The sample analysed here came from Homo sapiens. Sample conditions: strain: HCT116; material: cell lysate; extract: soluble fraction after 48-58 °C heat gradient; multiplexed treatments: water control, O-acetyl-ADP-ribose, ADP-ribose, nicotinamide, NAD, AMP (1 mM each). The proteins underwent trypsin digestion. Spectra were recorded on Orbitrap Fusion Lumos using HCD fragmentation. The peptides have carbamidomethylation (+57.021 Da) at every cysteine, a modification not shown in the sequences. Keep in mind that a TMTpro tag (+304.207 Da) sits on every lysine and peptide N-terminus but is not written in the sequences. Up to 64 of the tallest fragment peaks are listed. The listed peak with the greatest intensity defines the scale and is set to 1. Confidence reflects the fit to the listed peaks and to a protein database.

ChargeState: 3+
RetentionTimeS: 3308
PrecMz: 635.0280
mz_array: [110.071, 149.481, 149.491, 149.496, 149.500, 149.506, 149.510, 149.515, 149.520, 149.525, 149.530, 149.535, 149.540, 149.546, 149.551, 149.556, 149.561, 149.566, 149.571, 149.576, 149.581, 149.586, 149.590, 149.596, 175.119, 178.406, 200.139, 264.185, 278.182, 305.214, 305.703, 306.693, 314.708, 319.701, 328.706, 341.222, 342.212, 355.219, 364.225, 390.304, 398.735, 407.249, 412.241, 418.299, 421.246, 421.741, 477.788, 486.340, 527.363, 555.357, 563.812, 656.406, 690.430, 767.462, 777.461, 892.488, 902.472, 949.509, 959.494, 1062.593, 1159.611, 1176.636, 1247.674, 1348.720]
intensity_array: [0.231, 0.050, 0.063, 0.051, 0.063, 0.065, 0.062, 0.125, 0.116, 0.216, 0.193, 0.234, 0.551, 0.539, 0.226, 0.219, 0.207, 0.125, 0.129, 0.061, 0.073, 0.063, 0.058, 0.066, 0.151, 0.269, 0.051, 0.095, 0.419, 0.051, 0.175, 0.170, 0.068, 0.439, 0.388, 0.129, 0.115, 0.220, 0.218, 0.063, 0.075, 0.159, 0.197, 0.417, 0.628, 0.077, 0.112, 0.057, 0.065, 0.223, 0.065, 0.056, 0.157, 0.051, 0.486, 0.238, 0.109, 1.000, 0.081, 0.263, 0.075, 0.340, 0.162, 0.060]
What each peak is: y1 +R = 175.119 | y4 +LVV = 486.340 | y6 +GF = 690.430 | y7 +S = 777.461 | y8 +D = 892.488 | y9 +G = 949.509 | y10 +L = 1062.593 | y11 +N = 1176.636 | y12 +A = 1247.674 | y13 +T = 1348.720 | b1 +L = 418.299 | b2 +H = 555.357 | b2²⁺ = 278.182 | b3 +T = 656.406 | b3²⁺ = 328.706 | b4²⁺ +A = 364.225 | b5²⁺ +N = 421.246 | b6²⁺ +L = 477.788 | b8²⁺ +GD = 563.812 | y11-NH3 = 1159.611 | b3-H2O²⁺ = 319.701 | b4-H2O²⁺ = 355.219 | b5-H2O²⁺ = 412.241 | a1 = 390.304 | a2 = 527.363 | Imm-H = 110.071 | cleaved tag = 305.214
Top candidate: LHTANLGDSGFLVVR
Assignment confidence: 99%
Competing matches: none found
Mods: only the fixed ones
Formula: C79[13C]7H140N22[15N]2O24
Calculated monoisotopic mass: 1902.0648 Da
Mass error: -1.4 ppm
Protein: Protein phosphatase PTC7 homolog (PPTC7, Q8NI37)
Precursor neutral mass: 1902.062 Da